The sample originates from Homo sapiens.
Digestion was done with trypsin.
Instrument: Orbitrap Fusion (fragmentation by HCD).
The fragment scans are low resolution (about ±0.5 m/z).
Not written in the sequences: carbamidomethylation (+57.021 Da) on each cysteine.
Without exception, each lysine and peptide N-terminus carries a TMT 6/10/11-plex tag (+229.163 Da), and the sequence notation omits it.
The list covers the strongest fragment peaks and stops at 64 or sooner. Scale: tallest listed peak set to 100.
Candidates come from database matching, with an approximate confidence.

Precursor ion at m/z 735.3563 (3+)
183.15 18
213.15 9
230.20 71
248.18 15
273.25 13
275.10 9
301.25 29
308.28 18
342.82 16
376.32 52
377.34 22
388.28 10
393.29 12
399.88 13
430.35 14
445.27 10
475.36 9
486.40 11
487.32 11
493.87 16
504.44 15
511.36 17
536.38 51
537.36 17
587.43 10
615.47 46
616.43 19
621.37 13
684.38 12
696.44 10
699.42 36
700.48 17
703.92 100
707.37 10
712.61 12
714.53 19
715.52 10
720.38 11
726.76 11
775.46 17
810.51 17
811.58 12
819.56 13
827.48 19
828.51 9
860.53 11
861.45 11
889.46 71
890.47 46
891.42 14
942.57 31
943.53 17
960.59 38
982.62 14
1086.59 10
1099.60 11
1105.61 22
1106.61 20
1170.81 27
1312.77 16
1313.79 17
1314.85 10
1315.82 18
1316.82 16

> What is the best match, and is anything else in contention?
AEGQCNPLYDQYCK 0.99

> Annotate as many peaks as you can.
y1+ (376.32), y2+ (536.38), y3+ (699.42), y4+ (827.48), y5+ (942.57), y6+ (1105.61), y8+ (1315.82), b1+ (301.25), b2+ (430.35), b3+ (487.32), b4+ (615.47), b5+ (775.46), b6+ (889.46), b7++ (493.87), b8+ (1099.60), y4-NH3+ (810.51), a1+ (273.25), a4+ (587.43), y2+ isotope (537.36), b4+ isotope (616.43), y3+ isotope (700.48), y4+ isotope (828.51), b6+ isotope (890.47), y5+ isotope (943.53), y8+ isotope (1316.82)

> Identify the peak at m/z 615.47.
Ion: b4+. m/z: 615.47. Corresponds to the first 4 residues (AEGQ), charge 1+.

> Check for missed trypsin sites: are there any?
Missed cleavages: none.

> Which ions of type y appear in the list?
y1, y2, y3, y4, y5, y6 and y8.

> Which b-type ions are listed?
b1, b2, b3, b4, b5, b6, b7 and b8.